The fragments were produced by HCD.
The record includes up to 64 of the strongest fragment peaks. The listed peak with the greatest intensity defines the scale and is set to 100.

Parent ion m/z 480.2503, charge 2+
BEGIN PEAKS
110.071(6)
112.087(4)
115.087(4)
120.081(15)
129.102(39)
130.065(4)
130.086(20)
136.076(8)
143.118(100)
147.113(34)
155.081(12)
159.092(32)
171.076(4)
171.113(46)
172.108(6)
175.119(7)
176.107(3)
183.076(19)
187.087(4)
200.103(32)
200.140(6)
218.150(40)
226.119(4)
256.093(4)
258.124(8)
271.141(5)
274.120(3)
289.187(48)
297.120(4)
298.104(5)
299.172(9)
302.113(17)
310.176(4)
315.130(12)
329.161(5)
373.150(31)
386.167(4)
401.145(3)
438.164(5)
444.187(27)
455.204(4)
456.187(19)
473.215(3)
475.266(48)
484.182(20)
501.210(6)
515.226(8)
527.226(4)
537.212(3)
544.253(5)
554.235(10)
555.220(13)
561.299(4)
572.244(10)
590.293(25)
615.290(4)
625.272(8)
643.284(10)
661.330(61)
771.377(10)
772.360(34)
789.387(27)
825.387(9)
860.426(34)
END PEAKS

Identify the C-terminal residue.
That is lysine (K).

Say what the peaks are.
147.113  y1 +K
218.150  y2 +A
289.187  y3 +A
475.266  y4 +W
590.293  y5 +D
661.330  y6 +A
789.387  y7 +Q
860.426  y8 +A
171.113  b2 +VA
299.172  b3 +Q
129.102  y1-H2O
130.086  y1-NH3
200.140  y2-H2O
771.377  y7-H2O
772.360  y7-NH3
143.118  a2
172.108  int. AQ-CO
200.103  int. AQ
258.124  int. WA
271.141  int. AQA
274.120  int. DW-CO
302.113  int. DW
315.130  int. QAD
329.161  int. WAA
373.150  int. ADW
386.167  int. AQAD
444.187  int. ADWA
501.210  int. QADW
159.092  imm. W

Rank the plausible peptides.
VAQADWAAK - firm

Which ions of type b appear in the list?
b2 and b3.

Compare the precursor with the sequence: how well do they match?
The mass error is -1.2 ppm, as the calculated m/z is 480.2509.

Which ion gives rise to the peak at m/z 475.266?
The annotation at m/z 475.266 is y4, which stands for the last 4 residues (WAAK), charge 1+.

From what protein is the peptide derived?
Myosin-11 (MYH11, P35749), residues 25 to 33.